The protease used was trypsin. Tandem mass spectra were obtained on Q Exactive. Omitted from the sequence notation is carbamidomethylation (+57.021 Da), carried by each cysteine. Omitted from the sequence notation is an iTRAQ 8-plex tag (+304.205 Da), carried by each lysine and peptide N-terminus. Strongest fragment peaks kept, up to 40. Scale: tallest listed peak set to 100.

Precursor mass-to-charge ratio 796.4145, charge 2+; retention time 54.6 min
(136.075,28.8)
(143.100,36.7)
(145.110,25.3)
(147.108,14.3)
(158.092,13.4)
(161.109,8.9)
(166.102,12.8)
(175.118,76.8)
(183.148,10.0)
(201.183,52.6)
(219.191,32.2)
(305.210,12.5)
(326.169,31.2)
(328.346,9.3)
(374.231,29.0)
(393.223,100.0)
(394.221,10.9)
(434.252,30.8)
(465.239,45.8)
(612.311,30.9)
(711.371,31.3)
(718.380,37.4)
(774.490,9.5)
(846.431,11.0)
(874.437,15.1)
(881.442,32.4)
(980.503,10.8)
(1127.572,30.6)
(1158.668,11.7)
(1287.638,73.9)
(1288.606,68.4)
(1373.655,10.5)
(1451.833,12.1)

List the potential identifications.
  CFVYPLDFAR (confidence 0.99)

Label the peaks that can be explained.
175.118 -> y1 +R | 393.223 -> y3 +FA | 718.380 -> y6 +PLD | 881.442 -> y7 +Y | 980.503 -> y8 +V | 1127.572 -> y9 +F | 465.239 -> b1 +C | 612.311 -> b2 +F | 711.371 -> b3 +V | 874.437 -> b4 +Y | 158.092 -> y1-NH3 | 326.169 -> internal PLD | 136.075 -> imm(Y) | 305.210 -> cleaved tag